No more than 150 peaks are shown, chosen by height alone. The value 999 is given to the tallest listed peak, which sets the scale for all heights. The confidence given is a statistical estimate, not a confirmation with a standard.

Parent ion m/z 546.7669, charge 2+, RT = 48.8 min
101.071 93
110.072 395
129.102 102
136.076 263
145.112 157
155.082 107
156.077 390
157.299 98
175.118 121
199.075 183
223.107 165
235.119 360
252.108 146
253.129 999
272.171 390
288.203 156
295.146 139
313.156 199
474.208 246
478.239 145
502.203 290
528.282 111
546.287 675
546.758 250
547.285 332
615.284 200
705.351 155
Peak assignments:
101.071,immonium Q
110.072,immonium H
136.076,immonium Y
156.077,y1
223.107,a2
235.119,y2-H2O
252.108,internal NH
253.129,y2
474.208,a4
478.239,y4
502.203,b4
615.284,b5
Best hit: SYNHIPQPH (99%)
Theoretical neutral mass: 1091.5148 Da | Share of listed intensity explained: 54% | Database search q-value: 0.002 | Source protein: NADH:flavin oxidoreductase/NADH oxidase N-terminal domain-containing protein (LOC112280418, A9RBD6) | Termini: one end was not made by the enzyme

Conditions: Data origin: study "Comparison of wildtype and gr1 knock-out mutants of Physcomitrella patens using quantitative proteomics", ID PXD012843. The sample under study is from Physcomitrium patens. The sample: material: protonema; treatment: high light; time: 1 h; mixed genotypes: wild type background (plastid roGFP2 sensor line) and gr1 knockout. Enzymatic digestion was performed using trypsin. Fragmentation: HCD; instrument: Q Exactive.